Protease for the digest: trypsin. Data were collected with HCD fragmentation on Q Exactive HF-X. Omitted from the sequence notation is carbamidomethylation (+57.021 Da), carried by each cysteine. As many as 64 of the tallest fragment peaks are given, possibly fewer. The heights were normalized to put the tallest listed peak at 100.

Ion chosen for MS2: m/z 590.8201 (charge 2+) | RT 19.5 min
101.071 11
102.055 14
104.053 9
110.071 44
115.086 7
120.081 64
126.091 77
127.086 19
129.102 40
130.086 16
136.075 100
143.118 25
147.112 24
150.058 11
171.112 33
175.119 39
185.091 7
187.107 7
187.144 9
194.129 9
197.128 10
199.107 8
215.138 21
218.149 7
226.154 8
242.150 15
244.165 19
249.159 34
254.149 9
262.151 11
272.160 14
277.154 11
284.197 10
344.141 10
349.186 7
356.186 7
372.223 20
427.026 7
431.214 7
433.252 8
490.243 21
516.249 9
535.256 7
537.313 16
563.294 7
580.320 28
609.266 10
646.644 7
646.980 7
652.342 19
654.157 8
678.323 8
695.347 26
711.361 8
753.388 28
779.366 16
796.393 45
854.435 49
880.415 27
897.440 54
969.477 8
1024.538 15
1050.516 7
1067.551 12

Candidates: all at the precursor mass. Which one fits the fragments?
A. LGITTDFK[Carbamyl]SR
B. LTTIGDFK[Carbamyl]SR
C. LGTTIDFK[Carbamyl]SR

A = LGITTDFK[Carbamyl]SR.

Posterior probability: 0.90
Ions assigned:
imm(F) 120.081
a2+ 143.118
b2+ 171.112
y1+ 175.119
int. GIT-H2O 254.149
y2+ 262.151
int. GIT 272.160
b3+ 284.197
int. ITTD 431.214
y3+ 433.252
y4-NH3+ 563.294
y4+ 580.320
y5-NH3+ 678.323
y5+ 695.347
y6-NH3+ 779.366
y6+ 796.393
y7-NH3+ 880.415
y7+ 897.440
y9-NH3+ 1050.516
y9+ 1067.551